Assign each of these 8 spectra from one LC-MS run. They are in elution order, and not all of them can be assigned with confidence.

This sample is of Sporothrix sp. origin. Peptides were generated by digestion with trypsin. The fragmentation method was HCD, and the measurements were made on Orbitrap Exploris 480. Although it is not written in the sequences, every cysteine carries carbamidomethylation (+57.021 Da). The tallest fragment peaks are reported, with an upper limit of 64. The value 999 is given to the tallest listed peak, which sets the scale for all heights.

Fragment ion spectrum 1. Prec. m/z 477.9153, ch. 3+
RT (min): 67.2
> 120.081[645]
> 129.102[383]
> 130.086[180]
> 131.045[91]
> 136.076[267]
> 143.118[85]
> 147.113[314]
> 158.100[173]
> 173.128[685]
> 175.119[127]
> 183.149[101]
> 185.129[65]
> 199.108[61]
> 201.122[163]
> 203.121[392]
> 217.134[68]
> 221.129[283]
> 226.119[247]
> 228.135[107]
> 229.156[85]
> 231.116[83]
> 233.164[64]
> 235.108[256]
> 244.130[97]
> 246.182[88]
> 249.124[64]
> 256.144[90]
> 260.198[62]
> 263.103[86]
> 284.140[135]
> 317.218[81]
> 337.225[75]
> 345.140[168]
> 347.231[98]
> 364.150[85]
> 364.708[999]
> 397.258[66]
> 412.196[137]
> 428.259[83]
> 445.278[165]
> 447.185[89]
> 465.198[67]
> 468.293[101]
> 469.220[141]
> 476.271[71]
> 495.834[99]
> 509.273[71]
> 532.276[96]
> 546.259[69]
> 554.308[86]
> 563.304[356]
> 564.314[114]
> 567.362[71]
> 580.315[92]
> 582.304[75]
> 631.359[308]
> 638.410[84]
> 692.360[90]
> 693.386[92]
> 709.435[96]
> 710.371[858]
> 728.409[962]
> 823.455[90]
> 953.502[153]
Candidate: MVTFDEAAVAHLK, probability 0.99
Peak identities:
> 120.081[645] [imm F]
> 129.102[383] [y1-H2O]
> 130.086[180] [y1-NH3]
> 131.045[91] [?]
> 136.076[267] [?]
> 143.118[85] [?]
> 147.113[314] [y1]
> 158.100[173] [?]
> 173.128[685] [?]
> 175.119[127] [?]
> 183.149[101] [?]
> 185.129[65] [?]
> 199.108[61] [?]
> 201.122[163] [?]
> 203.121[392] [a2]
> 217.134[68] [?]
> 221.129[283] [?]
> 226.119[247] [?]
> 228.135[107] [?]
> 229.156[85] [?]
> 231.116[83] [b2]
> 233.164[64] [?]
> 235.108[256] [?]
> 244.130[97] [?]
> 246.182[88] [?]
> 249.124[64] [?]
> 256.144[90] [?]
> 260.198[62] [y2]
> 263.103[86] [?]
> 284.140[135] [?]
> 317.218[81] [?]
> 337.225[75] [?]
> 345.140[168] [?]
> 347.231[98] [?]
> 364.150[85] [?]
> 364.708[999] [?]
> 397.258[66] [y3]
> 412.196[137] [?]
> 428.259[83] [?]
> 445.278[165] [?]
> 447.185[89] [?]
> 465.198[67] [?]
> 468.293[101] [y4]
> 469.220[141] [?]
> 476.271[71] [?]
> 495.834[99] [?]
> 509.273[71] [?]
> 532.276[96] [?]
> 546.259[69] [?]
> 554.308[86] [?]
> 563.304[356] [?]
> 564.314[114] [?]
> 567.362[71] [y5]
> 580.315[92] [?]
> 582.304[75] [?]
> 631.359[308] [?]
> 638.410[84] [?]
> 692.360[90] [?]
> 693.386[92] [?]
> 709.435[96] [y7]
> 710.371[858] [?]
> 728.409[962] [?]
> 823.455[90] [?]
> 953.502[153] [y9]

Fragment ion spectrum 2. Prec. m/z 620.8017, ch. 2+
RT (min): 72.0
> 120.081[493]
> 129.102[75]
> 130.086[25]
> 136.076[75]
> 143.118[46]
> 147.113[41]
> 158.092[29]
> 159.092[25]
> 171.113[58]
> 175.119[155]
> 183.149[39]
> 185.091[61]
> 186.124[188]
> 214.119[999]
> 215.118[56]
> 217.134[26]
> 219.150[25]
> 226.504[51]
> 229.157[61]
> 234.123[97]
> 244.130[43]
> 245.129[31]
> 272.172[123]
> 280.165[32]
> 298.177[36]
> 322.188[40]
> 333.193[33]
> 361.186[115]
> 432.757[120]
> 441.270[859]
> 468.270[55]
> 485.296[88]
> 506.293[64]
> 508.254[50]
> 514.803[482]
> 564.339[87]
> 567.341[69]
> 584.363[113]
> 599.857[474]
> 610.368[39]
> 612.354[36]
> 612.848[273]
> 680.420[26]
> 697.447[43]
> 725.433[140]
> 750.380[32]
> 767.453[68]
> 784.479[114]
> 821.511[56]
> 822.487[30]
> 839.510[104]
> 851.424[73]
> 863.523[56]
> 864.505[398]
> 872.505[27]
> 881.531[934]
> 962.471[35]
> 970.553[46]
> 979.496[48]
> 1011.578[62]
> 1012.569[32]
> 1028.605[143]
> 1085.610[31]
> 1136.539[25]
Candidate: NFQTELGEFR, probability 0.90
Peak identities:
> 120.081[493] [imm F]
> 129.102[75] [?]
> 130.086[25] [?]
> 136.076[75] [?]
> 143.118[46] [?]
> 147.113[41] [?]
> 158.092[29] [y1-NH3]
> 159.092[25] [?]
> 171.113[58] [?]
> 175.119[155] [y1]
> 183.149[39] [?]
> 185.091[61] [?]
> 186.124[188] [?]
> 214.119[999] [?]
> 215.118[56] [?]
> 217.134[26] [?]
> 219.150[25] [?]
> 226.504[51] [?]
> 229.157[61] [?]
> 234.123[97] [a2]
> 244.130[43] [?]
> 245.129[31] [?]
> 272.172[123] [?]
> 280.165[32] [?]
> 298.177[36] [?]
> 322.188[40] [y2]
> 333.193[33] [?]
> 361.186[115] [?]
> 432.757[120] [?]
> 441.270[859] [?]
> 468.270[55] [?]
> 485.296[88] [?]
> 506.293[64] [?]
> 508.254[50] [y4]
> 514.803[482] [?]
> 564.339[87] [?]
> 567.341[69] [?]
> 584.363[113] [?]
> 599.857[474] [?]
> 610.368[39] [?]
> 612.354[36] [?]
> 612.848[273] [?]
> 680.420[26] [?]
> 697.447[43] [?]
> 725.433[140] [?]
> 750.380[32] [y6]
> 767.453[68] [?]
> 784.479[114] [?]
> 821.511[56] [?]
> 822.487[30] [?]
> 839.510[104] [?]
> 851.424[73] [y7]
> 863.523[56] [?]
> 864.505[398] [?]
> 872.505[27] [?]
> 881.531[934] [?]
> 962.471[35] [y8-NH3]
> 970.553[46] [?]
> 979.496[48] [y8]
> 1011.578[62] [?]
> 1012.569[32] [?]
> 1028.605[143] [?]
> 1085.610[31] [?]
> 1136.539[25] [?]

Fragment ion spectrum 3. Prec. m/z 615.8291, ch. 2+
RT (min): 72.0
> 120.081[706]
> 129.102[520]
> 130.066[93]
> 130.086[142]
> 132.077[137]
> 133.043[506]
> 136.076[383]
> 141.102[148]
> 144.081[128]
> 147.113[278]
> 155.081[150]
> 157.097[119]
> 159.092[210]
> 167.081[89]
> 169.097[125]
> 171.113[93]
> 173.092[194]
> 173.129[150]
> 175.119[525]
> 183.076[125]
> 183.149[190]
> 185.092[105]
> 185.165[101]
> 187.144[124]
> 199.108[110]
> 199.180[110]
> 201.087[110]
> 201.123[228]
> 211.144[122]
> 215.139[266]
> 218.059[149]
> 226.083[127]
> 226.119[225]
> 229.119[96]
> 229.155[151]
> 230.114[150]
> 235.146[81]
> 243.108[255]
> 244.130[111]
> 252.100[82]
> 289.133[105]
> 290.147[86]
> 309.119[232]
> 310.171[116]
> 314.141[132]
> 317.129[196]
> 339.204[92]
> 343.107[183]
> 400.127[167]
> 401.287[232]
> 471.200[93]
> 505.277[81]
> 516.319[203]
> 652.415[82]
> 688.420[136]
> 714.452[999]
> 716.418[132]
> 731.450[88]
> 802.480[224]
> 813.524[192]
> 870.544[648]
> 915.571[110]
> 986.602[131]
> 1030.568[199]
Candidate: EACGVVVDLIR, probability 0.99
Peak identities:
> 120.081[706] [?]
> 129.102[520] [?]
> 130.066[93] [?]
> 130.086[142] [?]
> 132.077[137] [?]
> 133.043[506] [imm C(cam)]
> 136.076[383] [?]
> 141.102[148] [?]
> 144.081[128] [?]
> 147.113[278] [?]
> 155.081[150] [?]
> 157.097[119] [?]
> 159.092[210] [?]
> 167.081[89] [?]
> 169.097[125] [?]
> 171.113[93] [?]
> 173.092[194] [a2]
> 173.129[150] [?]
> 175.119[525] [y1]
> 183.076[125] [b2-H2O]
> 183.149[190] [?]
> 185.092[105] [?]
> 185.165[101] [?]
> 187.144[124] [?]
> 199.108[110] [?]
> 199.180[110] [?]
> 201.087[110] [b2]
> 201.123[228] [?]
> 211.144[122] [?]
> 215.139[266] [?]
> 218.059[149] [?]
> 226.083[127] [?]
> 226.119[225] [?]
> 229.119[96] [?]
> 229.155[151] [?]
> 230.114[150] [?]
> 235.146[81] [?]
> 243.108[255] [?]
> 244.130[111] [?]
> 252.100[82] [?]
> 289.133[105] [?]
> 290.147[86] [?]
> 309.119[232] [?]
> 310.171[116] [?]
> 314.141[132] [?]
> 317.129[196] [int. CGV]
> 339.204[92] [?]
> 343.107[183] [b3-H2O]
> 400.127[167] [b4-H2O]
> 401.287[232] [y3]
> 471.200[93] [?]
> 505.277[81] [?]
> 516.319[203] [y4]
> 652.415[82] [?]
> 688.420[136] [?]
> 714.452[999] [y6]
> 716.418[132] [?]
> 731.450[88] [?]
> 802.480[224] [?]
> 813.524[192] [y7]
> 870.544[648] [y8]
> 915.571[110] [?]
> 986.602[131] [?]
> 1030.568[199] [y9]

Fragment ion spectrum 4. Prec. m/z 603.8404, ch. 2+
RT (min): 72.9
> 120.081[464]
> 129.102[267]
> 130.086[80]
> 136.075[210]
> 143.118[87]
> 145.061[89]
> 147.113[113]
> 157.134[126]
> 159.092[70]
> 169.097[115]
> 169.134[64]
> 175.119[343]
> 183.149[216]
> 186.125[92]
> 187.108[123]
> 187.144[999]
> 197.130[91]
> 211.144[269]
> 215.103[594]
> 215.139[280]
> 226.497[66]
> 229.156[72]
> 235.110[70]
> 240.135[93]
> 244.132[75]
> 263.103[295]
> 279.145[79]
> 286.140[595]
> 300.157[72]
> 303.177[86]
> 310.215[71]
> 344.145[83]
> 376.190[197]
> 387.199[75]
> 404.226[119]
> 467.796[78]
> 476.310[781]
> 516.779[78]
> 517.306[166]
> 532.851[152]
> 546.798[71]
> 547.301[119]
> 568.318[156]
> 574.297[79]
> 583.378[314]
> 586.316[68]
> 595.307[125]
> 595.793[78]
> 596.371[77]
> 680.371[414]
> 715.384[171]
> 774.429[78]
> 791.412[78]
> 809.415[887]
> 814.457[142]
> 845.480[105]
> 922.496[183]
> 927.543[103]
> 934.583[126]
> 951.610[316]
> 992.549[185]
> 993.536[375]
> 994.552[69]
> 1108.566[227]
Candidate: TIFANITEVAK, probability 0.98
Peak identities:
> 120.081[464] [imm F]
> 129.102[267] [y1-H2O]
> 130.086[80] [y1-NH3]
> 136.075[210] [?]
> 143.118[87] [?]
> 145.061[89] [?]
> 147.113[113] [y1]
> 157.134[126] [?]
> 159.092[70] [?]
> 169.097[115] [?]
> 169.134[64] [?]
> 175.119[343] [?]
> 183.149[216] [?]
> 186.125[92] [?]
> 187.108[123] [?]
> 187.144[999] [a2]
> 197.130[91] [b2-H2O]
> 211.144[269] [?]
> 215.103[594] [?]
> 215.139[280] [b2]
> 226.497[66] [?]
> 229.156[72] [?]
> 235.110[70] [?]
> 240.135[93] [?]
> 244.132[75] [?]
> 263.103[295] [?]
> 279.145[79] [?]
> 286.140[595] [?]
> 300.157[72] [int. EVA]
> 303.177[86] [?]
> 310.215[71] [?]
> 344.145[83] [?]
> 376.190[197] [?]
> 387.199[75] [?]
> 404.226[119] [?]
> 467.796[78] [?]
> 476.310[781] [?]
> 516.779[78] [?]
> 517.306[166] [?]
> 532.851[152] [?]
> 546.798[71] [?]
> 547.301[119] [y5]
> 568.318[156] [?]
> 574.297[79] [?]
> 583.378[314] [?]
> 586.316[68] [?]
> 595.307[125] [?]
> 595.793[78] [?]
> 596.371[77] [?]
> 680.371[414] [?]
> 715.384[171] [?]
> 774.429[78] [y7]
> 791.412[78] [?]
> 809.415[887] [?]
> 814.457[142] [?]
> 845.480[105] [y8]
> 922.496[183] [?]
> 927.543[103] [?]
> 934.583[126] [?]
> 951.610[316] [?]
> 992.549[185] [y9]
> 993.536[375] [?]
> 994.552[69] [?]
> 1108.566[227] [?]
Looks chimeric with: VDAIEYLTQR (2+), giving y1 175.119, b2 215.103, b3 286.140, y2 303.177, y3 404.226, y5 680.371, y6 809.415, y7 922.496, y8 993.536, y9 1108.566

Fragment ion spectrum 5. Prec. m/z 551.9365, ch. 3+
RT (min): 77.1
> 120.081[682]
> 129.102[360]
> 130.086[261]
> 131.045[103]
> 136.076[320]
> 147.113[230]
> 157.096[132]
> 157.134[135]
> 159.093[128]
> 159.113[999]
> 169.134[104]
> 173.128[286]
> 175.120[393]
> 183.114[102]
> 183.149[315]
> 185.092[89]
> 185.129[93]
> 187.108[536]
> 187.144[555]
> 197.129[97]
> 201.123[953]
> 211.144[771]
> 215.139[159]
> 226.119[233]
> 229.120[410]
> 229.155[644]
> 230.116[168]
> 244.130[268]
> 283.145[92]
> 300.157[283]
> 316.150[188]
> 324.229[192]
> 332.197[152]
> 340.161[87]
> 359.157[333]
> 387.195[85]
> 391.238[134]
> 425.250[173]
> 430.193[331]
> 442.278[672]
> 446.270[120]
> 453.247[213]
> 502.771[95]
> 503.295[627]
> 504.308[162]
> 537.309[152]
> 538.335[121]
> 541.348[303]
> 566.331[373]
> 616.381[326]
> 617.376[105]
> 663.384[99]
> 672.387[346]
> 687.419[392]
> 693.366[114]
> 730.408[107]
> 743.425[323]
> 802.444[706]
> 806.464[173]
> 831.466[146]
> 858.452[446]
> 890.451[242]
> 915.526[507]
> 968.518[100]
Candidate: DLFYM[+15.9949]HTLLEAER, probability 0.90
Peak identities:
> 120.081[682] [imm F]
> 129.102[360] [?]
> 130.086[261] [?]
> 131.045[103] [?]
> 136.076[320] [imm Y]
> 147.113[230] [?]
> 157.096[132] [?]
> 157.134[135] [?]
> 159.093[128] [?]
> 159.113[999] [?]
> 169.134[104] [?]
> 173.128[286] [?]
> 175.120[393] [y1]
> 183.114[102] [?]
> 183.149[315] [?]
> 185.092[89] [?]
> 185.129[93] [?]
> 187.108[536] [?]
> 187.144[555] [?]
> 197.129[97] [?]
> 201.123[953] [a2]
> 211.144[771] [?]
> 215.139[159] [?]
> 226.119[233] [?]
> 229.120[410] [b2]
> 229.155[644] [?]
> 230.116[168] [?]
> 244.130[268] [?]
> 283.145[92] [?]
> 300.157[283] [y5-H2O(2+)]
> 316.150[188] [?]
> 324.229[192] [?]
> 332.197[152] [?]
> 340.161[87] [?]
> 359.157[333] [?]
> 387.195[85] [?]
> 391.238[134] [?]
> 425.250[173] [?]
> 430.193[331] [?]
> 442.278[672] [?]
> 446.270[120] [?]
> 453.247[213] [?]
> 502.771[95] [?]
> 503.295[627] [?]
> 504.308[162] [?]
> 537.309[152] [?]
> 538.335[121] [?]
> 541.348[303] [?]
> 566.331[373] [?]
> 616.381[326] [?]
> 617.376[105] [?]
> 663.384[99] [?]
> 672.387[346] [?]
> 687.419[392] [?]
> 693.366[114] [?]
> 730.408[107] [y6]
> 743.425[323] [?]
> 802.444[706] [?]
> 806.464[173] [?]
> 831.466[146] [y7]
> 858.452[446] [?]
> 890.451[242] [?]
> 915.526[507] [?]
> 968.518[100] [y8]

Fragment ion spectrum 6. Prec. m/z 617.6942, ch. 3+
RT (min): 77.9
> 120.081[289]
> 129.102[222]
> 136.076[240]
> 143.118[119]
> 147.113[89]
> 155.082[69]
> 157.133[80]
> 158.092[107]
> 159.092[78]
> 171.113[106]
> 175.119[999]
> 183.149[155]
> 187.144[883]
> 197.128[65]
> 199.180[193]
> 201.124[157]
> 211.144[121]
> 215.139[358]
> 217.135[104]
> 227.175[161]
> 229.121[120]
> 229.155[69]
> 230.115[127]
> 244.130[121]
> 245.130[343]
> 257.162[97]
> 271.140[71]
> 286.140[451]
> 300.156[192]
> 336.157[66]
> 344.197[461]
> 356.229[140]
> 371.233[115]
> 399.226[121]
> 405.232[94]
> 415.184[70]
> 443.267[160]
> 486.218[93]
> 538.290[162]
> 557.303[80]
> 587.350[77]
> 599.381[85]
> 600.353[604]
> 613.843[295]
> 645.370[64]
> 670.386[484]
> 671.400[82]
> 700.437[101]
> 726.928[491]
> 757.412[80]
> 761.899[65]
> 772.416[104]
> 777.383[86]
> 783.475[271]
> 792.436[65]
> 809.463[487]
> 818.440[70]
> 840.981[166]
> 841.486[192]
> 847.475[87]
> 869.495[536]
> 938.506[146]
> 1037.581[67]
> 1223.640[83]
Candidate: IGDILILQGRPCQVIR, probability 0.99
Peak identities:
> 120.081[289] [?]
> 129.102[222] [?]
> 136.076[240] [?]
> 143.118[119] [a2]
> 147.113[89] [?]
> 155.082[69] [?]
> 157.133[80] [?]
> 158.092[107] [y1-NH3]
> 159.092[78] [?]
> 171.113[106] [b2]
> 175.119[999] [y1]
> 183.149[155] [?]
> 187.144[883] [?]
> 197.128[65] [?]
> 199.180[193] [?]
> 201.124[157] [?]
> 211.144[121] [?]
> 215.139[358] [?]
> 217.135[104] [?]
> 227.175[161] [?]
> 229.121[120] [?]
> 229.155[69] [?]
> 230.115[127] [?]
> 244.130[121] [?]
> 245.130[343] [?]
> 257.162[97] [?]
> 271.140[71] [?]
> 286.140[451] [b3]
> 300.156[192] [?]
> 336.157[66] [?]
> 344.197[461] [?]
> 356.229[140] [?]
> 371.233[115] [?]
> 399.226[121] [b4]
> 405.232[94] [?]
> 415.184[70] [?]
> 443.267[160] [?]
> 486.218[93] [?]
> 538.290[162] [?]
> 557.303[80] [y9(2+)]
> 587.350[77] [?]
> 599.381[85] [?]
> 600.353[604] [?]
> 613.843[295] [y10(2+)]
> 645.370[64] [?]
> 670.386[484] [y11(2+)]
> 671.400[82] [?]
> 700.437[101] [?]
> 726.928[491] [y12(2+)]
> 757.412[80] [?]
> 761.899[65] [?]
> 772.416[104] [y6]
> 777.383[86] [?]
> 783.475[271] [y13(2+)]
> 792.436[65] [?]
> 809.463[487] [?]
> 818.440[70] [?]
> 840.981[166] [y14(2+)]
> 841.486[192] [y14(2+) iso1]
> 847.475[87] [?]
> 869.495[536] [y15(2+)]
> 938.506[146] [?]
> 1037.581[67] [?]
> 1223.640[83] [?]

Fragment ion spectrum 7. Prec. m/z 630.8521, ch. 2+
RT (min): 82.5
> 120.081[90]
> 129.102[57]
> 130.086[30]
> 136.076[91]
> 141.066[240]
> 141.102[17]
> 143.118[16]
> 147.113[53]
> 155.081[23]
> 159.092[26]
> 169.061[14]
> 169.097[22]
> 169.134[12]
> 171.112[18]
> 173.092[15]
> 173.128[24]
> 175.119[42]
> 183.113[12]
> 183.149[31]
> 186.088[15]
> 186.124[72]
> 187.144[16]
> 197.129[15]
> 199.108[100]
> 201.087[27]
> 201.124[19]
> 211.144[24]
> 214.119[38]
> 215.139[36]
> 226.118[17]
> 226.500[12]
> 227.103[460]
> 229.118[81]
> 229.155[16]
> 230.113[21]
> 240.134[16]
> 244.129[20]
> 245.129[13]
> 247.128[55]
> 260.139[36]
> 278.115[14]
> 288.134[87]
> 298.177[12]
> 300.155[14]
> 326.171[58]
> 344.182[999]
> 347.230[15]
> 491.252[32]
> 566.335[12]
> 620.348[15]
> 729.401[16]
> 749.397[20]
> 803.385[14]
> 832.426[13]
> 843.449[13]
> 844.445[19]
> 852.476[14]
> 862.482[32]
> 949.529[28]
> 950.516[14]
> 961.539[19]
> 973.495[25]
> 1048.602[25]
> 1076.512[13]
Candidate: EAVVIEANFLR, probability 0.60; or EAVVLEANFLR, probability 0.30
These differ only by I and L, which have the same mass.
Peak identities, taking the likeliest candidate:
> 120.081[90] [imm F]
> 129.102[57] [?]
> 130.086[30] [?]
> 136.076[91] [?]
> 141.066[240] [?]
> 141.102[17] [?]
> 143.118[16] [?]
> 147.113[53] [?]
> 155.081[23] [?]
> 159.092[26] [?]
> 169.061[14] [?]
> 169.097[22] [?]
> 169.134[12] [?]
> 171.112[18] [?]
> 173.092[15] [a2]
> 173.128[24] [?]
> 175.119[42] [y1]
> 183.113[12] [?]
> 183.149[31] [?]
> 186.088[15] [?]
> 186.124[72] [?]
> 187.144[16] [?]
> 197.129[15] [?]
> 199.108[100] [?]
> 201.087[27] [b2]
> 201.124[19] [?]
> 211.144[24] [?]
> 214.119[38] [?]
> 215.139[36] [?]
> 226.118[17] [?]
> 226.500[12] [?]
> 227.103[460] [?]
> 229.118[81] [?]
> 229.155[16] [?]
> 230.113[21] [?]
> 240.134[16] [?]
> 244.129[20] [?]
> 245.129[13] [?]
> 247.128[55] [?]
> 260.139[36] [?]
> 278.115[14] [?]
> 288.134[87] [?]
> 298.177[12] [?]
> 300.155[14] [b3]
> 326.171[58] [?]
> 344.182[999] [?]
> 347.230[15] [?]
> 491.252[32] [?]
> 566.335[12] [y10(2+)]
> 620.348[15] [y5]
> 729.401[16] [?]
> 749.397[20] [y6]
> 803.385[14] [?]
> 832.426[13] [?]
> 843.449[13] [?]
> 844.445[19] [?]
> 852.476[14] [?]
> 862.482[32] [y7]
> 949.529[28] [?]
> 950.516[14] [?]
> 961.539[19] [y8]
> 973.495[25] [b9]
> 1048.602[25] [?]
> 1076.512[13] [?]

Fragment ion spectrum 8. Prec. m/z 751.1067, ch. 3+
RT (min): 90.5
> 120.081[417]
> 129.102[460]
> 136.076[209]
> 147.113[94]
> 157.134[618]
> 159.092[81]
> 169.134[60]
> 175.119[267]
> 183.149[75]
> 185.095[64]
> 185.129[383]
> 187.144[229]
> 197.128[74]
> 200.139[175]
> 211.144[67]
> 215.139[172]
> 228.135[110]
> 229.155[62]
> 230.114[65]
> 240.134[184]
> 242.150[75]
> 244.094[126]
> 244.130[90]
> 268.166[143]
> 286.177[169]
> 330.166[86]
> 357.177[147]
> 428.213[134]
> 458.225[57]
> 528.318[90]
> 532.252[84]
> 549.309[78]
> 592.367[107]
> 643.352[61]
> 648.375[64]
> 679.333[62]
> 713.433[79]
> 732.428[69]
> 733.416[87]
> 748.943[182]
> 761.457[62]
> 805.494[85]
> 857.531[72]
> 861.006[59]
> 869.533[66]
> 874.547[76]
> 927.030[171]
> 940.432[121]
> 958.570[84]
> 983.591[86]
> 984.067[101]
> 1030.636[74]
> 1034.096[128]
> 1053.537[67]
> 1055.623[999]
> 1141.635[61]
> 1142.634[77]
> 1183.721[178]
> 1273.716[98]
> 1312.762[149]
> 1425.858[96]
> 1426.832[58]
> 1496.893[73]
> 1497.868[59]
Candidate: ALTLDQLALEKPTGANTLLLR, probability 0.99
Peak identities:
> 120.081[417] [?]
> 129.102[460] [?]
> 136.076[209] [?]
> 147.113[94] [?]
> 157.134[618] [a2]
> 159.092[81] [?]
> 169.134[60] [?]
> 175.119[267] [y1]
> 183.149[75] [?]
> 185.095[64] [?]
> 185.129[383] [b2]
> 187.144[229] [int. LT-CO]
> 197.128[74] [int. LT-H2O]
> 200.139[175] [?]
> 211.144[67] [?]
> 215.139[172] [int. LT]
> 228.135[110] [?]
> 229.155[62] [?]
> 230.114[65] [int. TGA]
> 240.134[184] [?]
> 242.150[75] [int. QL]
> 244.094[126] [int. DQ]
> 244.130[90] [?]
> 268.166[143] [b3-H2O]
> 286.177[169] [b3]
> 330.166[86] [int. TLD]
> 357.177[147] [int. LDQ]
> 428.213[134] [int. DQLA]
> 458.225[57] [int. TLDQ]
> 528.318[90] [y10(2+)]
> 532.252[84] [?]
> 549.309[78] [?]
> 592.367[107] [y11(2+)]
> 643.352[61] [?]
> 648.375[64] [y12-NH3(2+)]
> 679.333[62] [?]
> 713.433[79] [y13(2+)]
> 732.428[69] [?]
> 733.416[87] [?]
> 748.943[182] [y14(2+)]
> 761.457[62] [?]
> 805.494[85] [y15(2+)]
> 857.531[72] [y8]
> 861.006[59] [y16-NH3(2+)]
> 869.533[66] [?]
> 874.547[76] [?]
> 927.030[171] [y17(2+)]
> 940.432[121] [?]
> 958.570[84] [y9]
> 983.591[86] [?]
> 984.067[101] [?]
> 1030.636[74] [?]
> 1034.096[128] [y19(2+)]
> 1053.537[67] [?]
> 1055.623[999] [y10]
> 1141.635[61] [?]
> 1142.634[77] [?]
> 1183.721[178] [y11]
> 1273.716[98] [?]
> 1312.762[149] [y12]
> 1425.858[96] [y13]
> 1426.832[58] [?]
> 1496.893[73] [y14]
> 1497.868[59] [?]
Looks chimeric with: NLDQGVLLVTGPFK (2+), giving y1 147.113, b2 228.135, y5 549.309, y7 761.457, y8 874.547, y10 1030.636, y12 1273.716